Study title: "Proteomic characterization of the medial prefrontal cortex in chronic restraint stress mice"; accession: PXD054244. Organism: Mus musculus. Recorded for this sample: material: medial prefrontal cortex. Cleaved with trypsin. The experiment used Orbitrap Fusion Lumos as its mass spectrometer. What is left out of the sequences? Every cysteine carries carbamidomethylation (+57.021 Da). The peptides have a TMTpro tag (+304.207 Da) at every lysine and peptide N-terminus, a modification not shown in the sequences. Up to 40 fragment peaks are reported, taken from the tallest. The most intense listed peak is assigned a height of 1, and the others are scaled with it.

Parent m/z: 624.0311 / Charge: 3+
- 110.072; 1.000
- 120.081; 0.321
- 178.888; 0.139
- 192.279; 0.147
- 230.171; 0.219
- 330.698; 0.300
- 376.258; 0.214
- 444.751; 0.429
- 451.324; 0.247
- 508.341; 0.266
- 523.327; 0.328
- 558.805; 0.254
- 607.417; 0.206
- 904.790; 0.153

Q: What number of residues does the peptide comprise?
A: Length: 11 residues.

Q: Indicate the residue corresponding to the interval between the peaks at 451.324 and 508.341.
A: The gap equals 57.017 and corresponds to glycine (G), which has a residue mass of 57.021.

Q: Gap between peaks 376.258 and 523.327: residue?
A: Delta = 147.069; match: phenylalanine (F) (residue mass 147.068).

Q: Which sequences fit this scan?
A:
#1 AFHLDLDFVGK: 99%

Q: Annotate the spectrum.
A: 451.324 is y1+; 508.341 is y2+; 607.417 is y3+; 376.258 is b1+; 523.327 is b2+; 330.698 is b3++; 444.751 is b5++; 558.805 is b7++; 110.072 is immonium H; 120.081 is immonium F

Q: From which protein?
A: Acyl-CoA 6-desaturase (Fads2, Q9Z0R9), residues 74 to 84.

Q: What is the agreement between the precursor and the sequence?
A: Theoretical m/z 624.0288; mass error +3.7 ppm.

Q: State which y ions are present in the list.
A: y1, y2 and y3.